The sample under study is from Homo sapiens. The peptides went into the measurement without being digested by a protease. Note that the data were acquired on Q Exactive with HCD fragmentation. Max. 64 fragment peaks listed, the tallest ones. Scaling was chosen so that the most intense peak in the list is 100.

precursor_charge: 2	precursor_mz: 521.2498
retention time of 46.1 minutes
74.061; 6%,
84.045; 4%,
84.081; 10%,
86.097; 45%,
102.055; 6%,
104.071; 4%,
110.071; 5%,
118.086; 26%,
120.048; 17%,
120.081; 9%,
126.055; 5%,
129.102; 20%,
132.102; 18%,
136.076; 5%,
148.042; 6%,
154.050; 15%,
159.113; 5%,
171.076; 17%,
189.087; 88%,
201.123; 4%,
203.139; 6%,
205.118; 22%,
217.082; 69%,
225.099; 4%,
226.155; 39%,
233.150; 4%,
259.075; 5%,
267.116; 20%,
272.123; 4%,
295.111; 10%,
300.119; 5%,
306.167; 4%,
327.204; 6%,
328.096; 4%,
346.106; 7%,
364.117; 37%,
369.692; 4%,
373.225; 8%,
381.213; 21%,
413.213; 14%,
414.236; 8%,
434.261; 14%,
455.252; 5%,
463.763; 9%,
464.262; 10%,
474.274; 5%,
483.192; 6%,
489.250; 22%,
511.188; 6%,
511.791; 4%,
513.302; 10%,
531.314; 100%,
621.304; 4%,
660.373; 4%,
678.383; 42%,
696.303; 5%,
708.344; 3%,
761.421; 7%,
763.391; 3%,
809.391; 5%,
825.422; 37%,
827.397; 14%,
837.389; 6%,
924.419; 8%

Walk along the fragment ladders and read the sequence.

The precursor is at m/z 521.2498, its charge is 2+, and its neutral mass is 1040.485 Da.

With water plus a proton (19.018) as the starting point, the y ladder from the C-terminus reads:
y1 118.086: +99.068 = V
y2 205.118: +87.032 = S
y3 306.167: +101.049 = T
y4 434.261: +128.094 = K
y5 531.314: +97.053 = P
y6 678.383: +147.069 = F
y7 825.422: +147.039 = M(+15.99)
From the last y ion to the whole peptide (MH+): 216.07 = a gap that may be D + T, or E + S (this step gives no order)

b ions: N-terminus first, starting mass one proton (1.007):
b2 217.082: +216.075 = a gap that may be C + L/I, or D + T, or E + S (this step gives no order)
b3 364.117: +147.035 = M(+15.99)
b4 511.188: +147.071 = F
b ion 837.389: +326.201 = an unread stretch
b ion 924.419: +87.030 = S
Gap between the last b ion and the whole peptide (MH+, less water): 99.06 = V

These singly charged ions give only part of the sequence: <216.075>M[Oxidation]FPKTSV.

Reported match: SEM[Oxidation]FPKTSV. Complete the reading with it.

- SE: calculated 216.075, observed 216.075
The peptide's calculated mass is 1040.485 Da.

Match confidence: high, 99%
Ions assigned: 531.314 -> y5; 189.087 -> a2; 217.082 -> b2; 678.383 -> y6; 226.155 -> internal PK; 825.422 -> y7; 364.117 -> b3; 118.086 -> y1; 205.118 -> y2; 489.250 -> prec-CH4SO^2; 381.213 -> y7-CH4SO^2; 267.116 -> internal M[Oxidation]F-CO; 434.261 -> y4; 413.213 -> y7^2; 513.302 -> y5-H2O; 84.081 -> K-NH3 immonium; 295.111 -> internal M[Oxidation]F; 120.081 -> F immonium; 373.225 -> internal FPK; 924.419 -> b8; 414.236 -> internal PKTS; 761.421 -> y7-CH4SO; 346.106 -> b3-H2O; 327.204 -> internal PKT; 483.192 -> a4; 837.389 -> b7; 511.188 -> b4; 74.061 -> T immonium; 102.055 -> E immonium; 474.274 -> internal FPKT; 300.119 -> b3-CH4SO; 809.391 -> a7; 84.045 -> E-H2O immonium; 660.373 -> y6-H2O; 306.167 -> y3